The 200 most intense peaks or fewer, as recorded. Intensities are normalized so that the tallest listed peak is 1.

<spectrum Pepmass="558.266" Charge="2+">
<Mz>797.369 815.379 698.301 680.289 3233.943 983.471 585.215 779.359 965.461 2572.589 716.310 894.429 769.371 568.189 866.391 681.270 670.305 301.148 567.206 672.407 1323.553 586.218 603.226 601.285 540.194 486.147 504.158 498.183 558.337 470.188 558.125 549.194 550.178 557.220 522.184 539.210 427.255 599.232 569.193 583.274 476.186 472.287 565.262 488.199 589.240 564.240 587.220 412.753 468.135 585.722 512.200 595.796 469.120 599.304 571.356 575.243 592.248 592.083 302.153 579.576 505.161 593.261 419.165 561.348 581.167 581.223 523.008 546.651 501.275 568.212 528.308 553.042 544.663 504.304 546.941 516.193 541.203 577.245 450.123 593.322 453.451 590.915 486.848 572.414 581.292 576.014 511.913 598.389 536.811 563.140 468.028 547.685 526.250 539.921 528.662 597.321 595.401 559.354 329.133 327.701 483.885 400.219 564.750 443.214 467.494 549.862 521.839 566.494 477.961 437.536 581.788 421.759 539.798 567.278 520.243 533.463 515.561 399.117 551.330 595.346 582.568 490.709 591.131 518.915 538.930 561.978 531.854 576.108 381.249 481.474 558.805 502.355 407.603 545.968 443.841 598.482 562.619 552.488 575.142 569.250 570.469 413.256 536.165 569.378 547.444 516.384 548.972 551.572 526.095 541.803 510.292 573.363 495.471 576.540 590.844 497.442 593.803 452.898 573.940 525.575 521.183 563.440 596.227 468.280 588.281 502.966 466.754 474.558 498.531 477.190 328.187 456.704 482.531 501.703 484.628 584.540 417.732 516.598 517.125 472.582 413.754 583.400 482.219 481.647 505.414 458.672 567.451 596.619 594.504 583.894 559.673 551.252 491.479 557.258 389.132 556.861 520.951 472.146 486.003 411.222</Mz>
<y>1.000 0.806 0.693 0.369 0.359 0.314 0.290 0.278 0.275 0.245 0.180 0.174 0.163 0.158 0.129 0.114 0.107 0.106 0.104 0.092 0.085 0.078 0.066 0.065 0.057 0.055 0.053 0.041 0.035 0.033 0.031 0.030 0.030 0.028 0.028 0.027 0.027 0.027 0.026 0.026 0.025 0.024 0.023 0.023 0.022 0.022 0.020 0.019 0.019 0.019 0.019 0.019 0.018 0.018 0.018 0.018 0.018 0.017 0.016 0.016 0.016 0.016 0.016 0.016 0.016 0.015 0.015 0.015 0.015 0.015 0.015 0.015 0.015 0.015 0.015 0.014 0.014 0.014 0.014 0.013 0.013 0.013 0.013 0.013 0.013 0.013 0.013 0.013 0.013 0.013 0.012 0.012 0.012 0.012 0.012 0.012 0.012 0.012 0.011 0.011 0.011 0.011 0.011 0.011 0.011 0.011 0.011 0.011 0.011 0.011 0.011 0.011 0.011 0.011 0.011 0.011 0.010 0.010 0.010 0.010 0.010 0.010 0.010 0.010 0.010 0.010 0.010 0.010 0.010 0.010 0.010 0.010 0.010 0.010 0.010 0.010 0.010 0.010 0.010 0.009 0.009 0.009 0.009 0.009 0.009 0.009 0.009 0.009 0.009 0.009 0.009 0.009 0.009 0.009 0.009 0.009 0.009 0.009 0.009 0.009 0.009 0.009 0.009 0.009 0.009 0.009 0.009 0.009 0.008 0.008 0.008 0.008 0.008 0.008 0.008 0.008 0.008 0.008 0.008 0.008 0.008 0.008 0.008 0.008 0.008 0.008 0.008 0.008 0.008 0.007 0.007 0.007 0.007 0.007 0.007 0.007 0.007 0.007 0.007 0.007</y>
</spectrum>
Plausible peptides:
1. LVSEGDDVPAN (0.90)
Modifications: none
Calculated mass: 1114.5142 Da
Intensity explained: 43%
Bonds covered: 4 of 10
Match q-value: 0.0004
Source protein: Hydrolase, NUDIX family (CD630_07900, Q189Y6)
Protein positions: 137-147
Measured neutral mass: 1114.517 Da
Matched peaks: 301.148 (y3); 302.153 (y3 isotope); 389.132 (int(SEGD)); 400.219 (y4); 411.222 (b4-H2O); 583.274 (b6-H2O); 601.285 (b6); 698.301 (b7-H2O); 716.310 (b7); 797.369 (b8-H2O); 815.379 (b8); 894.429 (b9-H2O); 965.461 (b10-H2O); 983.471 (b10)

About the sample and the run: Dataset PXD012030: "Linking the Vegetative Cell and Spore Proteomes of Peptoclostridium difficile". Sample organism: Clostridioides difficile 630. Sample conditions: strain: 630; method: 15N metabolic labelling; ZIC-HILIC fractionation; nanoLC FT-ICR MS/MS. Protease used: trypsin.